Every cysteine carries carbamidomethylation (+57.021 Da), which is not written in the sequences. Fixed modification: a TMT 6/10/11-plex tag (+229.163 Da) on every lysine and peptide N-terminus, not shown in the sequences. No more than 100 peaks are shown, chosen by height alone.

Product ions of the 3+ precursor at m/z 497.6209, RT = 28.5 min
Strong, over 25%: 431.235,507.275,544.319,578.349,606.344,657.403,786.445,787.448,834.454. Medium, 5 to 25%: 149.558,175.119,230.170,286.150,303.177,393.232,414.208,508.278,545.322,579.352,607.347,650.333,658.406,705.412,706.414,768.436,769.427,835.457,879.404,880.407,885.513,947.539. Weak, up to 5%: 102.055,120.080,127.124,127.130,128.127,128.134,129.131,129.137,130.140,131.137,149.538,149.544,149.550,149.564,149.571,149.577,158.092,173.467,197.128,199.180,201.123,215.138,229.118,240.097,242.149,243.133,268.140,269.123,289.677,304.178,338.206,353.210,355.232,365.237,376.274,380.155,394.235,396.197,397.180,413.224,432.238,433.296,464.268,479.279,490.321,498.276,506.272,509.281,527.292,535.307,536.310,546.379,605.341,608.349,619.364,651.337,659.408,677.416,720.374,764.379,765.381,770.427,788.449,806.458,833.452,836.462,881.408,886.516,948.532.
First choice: YNVVEILQQR
Assignment confidence: confident
PTMs: only the fixed ones; Chemical formula: C64[13C]4H112N17[15N]O19; Calculated monoisotopic mass: 1489.8456 Da; Backbone bonds with an ion: 9 of 9; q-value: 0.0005; From protein: Plasma membrane ATPase (CTHT_0008510, G0S027); Organism: Chaetomium thermophilum; Order taken from the database: none
Peak assignments: b3+ 606.344 | b2+ 507.275 | y6+ 786.445 | b5+ 834.454 | y4+ 544.319 | y5+ 657.403 | y6+ isotope 787.448 | a3+ 578.349 | y3+ 431.235 | b3+ isotope 607.347 | b4+ 705.412 | b5+ isotope 835.457 | b2+ isotope 508.278 | y6-H2O+ 768.436 | b1+ 393.232 | y7+ 885.513 | y5+ isotope 658.406 | y1+ 175.119 | y4+ isotope 545.322 | y2+ 303.177 | a3+ isotope 579.352 | b4+ isotope 706.414 | y2-NH3+ 286.150 | b6+ 947.539 | y3-NH3+ 414.208 | cleaved tag 230.170 | y7+ isotope 886.516 | imm. E 102.055 | y3+ isotope 432.238 | a5+ 806.458 | y4-NH3+ 527.292 | internal EI-CO 215.138 | y6+ 2nd isotope 788.449 | a2+ 479.279 | internal VE 229.118 | b3+ 2nd isotope 608.349 | internal LQ 242.149 | b5+ 2nd isotope 836.462 | y3-H2O+ 413.224 | b2+ 2nd isotope 509.281 | internal EI 243.133 | reporter ion 129.131 | reporter ion 128.127 | a1+ 365.237 | internal VE-CO 201.123 | y1-NH3+ 158.092 | y2+ isotope 304.178 | reporter ion 129.137 | a4+ 677.416 | reporter ion 127.130 | b1+ isotope 394.235 | reporter ion 127.124 | reporter ion 130.140 | reporter ion 128.134 | reporter ion 131.137 | internal ILQ 355.232 | y5+ 2nd isotope 659.408

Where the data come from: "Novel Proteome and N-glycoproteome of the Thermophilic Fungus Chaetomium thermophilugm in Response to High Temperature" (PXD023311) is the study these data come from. The sample comes from Thermochaetoides thermophila. The sample: strain: CGMCC 3.17990; material: mycelium; medium: CCM medium; time: 3 days growth; temperature: 30, 50 and 55 °C mixed in one TMT set; fraction: 2. The peptides come from proteins digested with trypsin. Instrument: Q Exactive Plus, HCD.